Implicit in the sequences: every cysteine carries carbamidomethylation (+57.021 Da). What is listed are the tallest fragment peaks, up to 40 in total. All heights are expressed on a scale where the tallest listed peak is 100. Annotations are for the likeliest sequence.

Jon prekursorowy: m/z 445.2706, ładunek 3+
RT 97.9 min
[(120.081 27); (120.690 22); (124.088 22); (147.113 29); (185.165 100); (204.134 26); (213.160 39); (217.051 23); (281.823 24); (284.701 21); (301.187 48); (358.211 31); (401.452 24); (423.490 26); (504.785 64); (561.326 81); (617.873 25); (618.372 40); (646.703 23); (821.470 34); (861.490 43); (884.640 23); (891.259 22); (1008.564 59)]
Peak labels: immonium F 120.081; y1 147.113; a2 185.165; y2 204.134; b2 213.160; y3 301.187; y4 358.211; y9(2+) 504.785; y10(2+) 561.326; y11(2+) 617.873; y8 861.490; y9 1008.564
Interpretation: VLLFSRLFGPGK (99%)
Modified residues: none; Chemical formula: C65H104N16O14; Theoretical neutral mass: 1332.7918 Da; Species: Trichoplusia ni

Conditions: The material is from Trichoplusia ni. Sample conditions: strain: High Five cells; material: purified recombinant human UBR4/KCMF1/CALM1 complex with copurified insect proteins; extract: HisTrap affinity and size-exclusion purification. The enzyme used for digestion was trypsin. Acquisition: HCD on Orbitrap Exploris 480.